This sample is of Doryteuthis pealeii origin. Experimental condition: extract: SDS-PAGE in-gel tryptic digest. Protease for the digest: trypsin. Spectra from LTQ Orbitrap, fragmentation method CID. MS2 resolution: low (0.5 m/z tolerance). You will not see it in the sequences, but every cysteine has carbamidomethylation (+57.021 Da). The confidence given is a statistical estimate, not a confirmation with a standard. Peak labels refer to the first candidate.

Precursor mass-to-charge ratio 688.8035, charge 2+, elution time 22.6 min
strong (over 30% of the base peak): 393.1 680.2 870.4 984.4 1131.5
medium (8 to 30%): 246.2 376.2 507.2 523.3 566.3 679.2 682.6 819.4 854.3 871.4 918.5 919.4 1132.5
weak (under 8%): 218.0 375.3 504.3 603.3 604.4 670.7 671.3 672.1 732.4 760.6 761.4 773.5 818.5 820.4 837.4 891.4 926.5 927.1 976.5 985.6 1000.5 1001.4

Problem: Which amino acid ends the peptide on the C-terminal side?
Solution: Arginine, R.

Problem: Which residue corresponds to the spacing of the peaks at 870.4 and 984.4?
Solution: The difference is 114.0, which corresponds to asparagine (N), residue mass 114.0.

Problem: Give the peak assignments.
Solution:
218.0: a(2)
246.2: b(2)
376.2: y(3)
393.1: b(3)
507.2: b(4)
523.3: y(4)
566.3: y(9)²⁺
680.2: prec-H2O²⁺
837.4: b(7)-NH3
854.3: b(7)
870.4: y(7)
871.4: y(7) iso1
984.4: y(8)
985.6: y(8) iso1
1001.4: b(8)
1131.5: y(9)
1132.5: y(9) iso1

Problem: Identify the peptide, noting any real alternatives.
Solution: NMFNPSYFSNR
Probability: 0.99

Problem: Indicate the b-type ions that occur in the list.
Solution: b2, b3, b4, b7 and b8.